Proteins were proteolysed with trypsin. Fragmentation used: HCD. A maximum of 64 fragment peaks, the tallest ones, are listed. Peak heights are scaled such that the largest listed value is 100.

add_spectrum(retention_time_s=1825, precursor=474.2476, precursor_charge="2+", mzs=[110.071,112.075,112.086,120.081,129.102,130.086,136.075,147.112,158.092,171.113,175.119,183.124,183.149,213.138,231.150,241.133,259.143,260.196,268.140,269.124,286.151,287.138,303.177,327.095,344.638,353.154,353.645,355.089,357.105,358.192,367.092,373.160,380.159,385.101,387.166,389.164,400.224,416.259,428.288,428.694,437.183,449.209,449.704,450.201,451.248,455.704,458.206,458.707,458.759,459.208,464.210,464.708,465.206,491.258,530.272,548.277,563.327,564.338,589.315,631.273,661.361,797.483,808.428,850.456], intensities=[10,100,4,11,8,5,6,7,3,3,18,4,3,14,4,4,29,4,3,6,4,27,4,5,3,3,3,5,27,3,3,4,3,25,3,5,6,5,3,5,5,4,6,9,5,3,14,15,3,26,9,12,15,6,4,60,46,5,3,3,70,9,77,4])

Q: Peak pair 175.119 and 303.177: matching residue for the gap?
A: The two peaks differ by 128.058; this matches glutamine (Q), residue mass 128.059.

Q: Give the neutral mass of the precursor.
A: The m/z less the proton mass (1.00728), all multiplied by 2, is 946.481 Da.

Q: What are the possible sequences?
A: [Acetyl]-PFLGTSQR
P(correct): 99%

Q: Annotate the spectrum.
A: 112.075 a1 | 112.086 imm R-17 | 120.081 imm F | 158.092 y1-17 | 171.113 int(LG) | 175.119 y1 | 259.143 a2 | 286.151 y2-17 | 287.138 b2 | 303.177 y2 | 400.224 b3 | 491.258 y4 | 530.272 y5-18 | 548.277 y5 | 661.361 y6 | 808.428 y7

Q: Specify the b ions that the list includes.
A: b2 and b3.